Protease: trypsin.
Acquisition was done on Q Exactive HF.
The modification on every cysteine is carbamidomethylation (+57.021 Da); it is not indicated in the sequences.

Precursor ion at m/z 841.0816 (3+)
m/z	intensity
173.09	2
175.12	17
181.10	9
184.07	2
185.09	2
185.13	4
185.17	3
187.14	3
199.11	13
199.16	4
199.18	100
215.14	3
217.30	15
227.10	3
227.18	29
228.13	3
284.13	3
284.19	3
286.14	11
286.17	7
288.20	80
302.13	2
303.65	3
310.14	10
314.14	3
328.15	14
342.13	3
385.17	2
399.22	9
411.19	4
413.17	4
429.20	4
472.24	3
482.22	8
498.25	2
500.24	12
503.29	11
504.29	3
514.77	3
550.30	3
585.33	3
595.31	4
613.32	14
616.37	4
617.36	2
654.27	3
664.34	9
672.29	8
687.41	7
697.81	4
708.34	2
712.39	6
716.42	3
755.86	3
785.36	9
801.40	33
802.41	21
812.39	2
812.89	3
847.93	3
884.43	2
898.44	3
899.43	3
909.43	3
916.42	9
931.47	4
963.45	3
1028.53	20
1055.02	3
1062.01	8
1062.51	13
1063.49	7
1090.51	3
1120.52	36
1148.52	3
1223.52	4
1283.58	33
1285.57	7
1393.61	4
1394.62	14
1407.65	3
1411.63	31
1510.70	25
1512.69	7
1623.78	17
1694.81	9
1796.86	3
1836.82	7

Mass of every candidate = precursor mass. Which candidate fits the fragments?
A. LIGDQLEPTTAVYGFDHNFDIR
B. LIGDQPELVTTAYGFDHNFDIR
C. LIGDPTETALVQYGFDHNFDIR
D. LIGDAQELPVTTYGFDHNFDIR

Answer: C

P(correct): 99%
Ions assigned: 199.18 is a2, 288.20 is y2, 1120.52 is y9, 801.40 is y6, 1283.58 is y10, 1411.63 is y11, 227.18 is b2, 1510.70 is y12, 175.12 is y1, 1623.78 is y13, 1394.62 is y11-NH3, 613.32 is PTETAL internal, 328.15 is PTE internal, 199.11 is PT internal, 1062.51 is y18++ iso1, 286.14 is IGD internal, 310.14 is PTE-H2O internal, 399.22 is b4, 664.34 is y5, 1694.81 is y14, 181.10 is PT-H2O internal, 916.42 is y7, 1062.01 is y18++, 1063.49 is y8, 286.17 is TAL internal, 185.13 is AL internal, 429.20 is PTET internal, 697.81 is y11-NH3++, 1393.61 is y11-H2O, 847.93 is y14++, 898.44 is b9, 550.30 is y4, 284.19 is b3, 812.89 is y13++ iso1, 228.13 is VQ internal, 755.86 is y12++, 812.39 is y13++, 173.09 is TA internal, 302.13 is ETA internal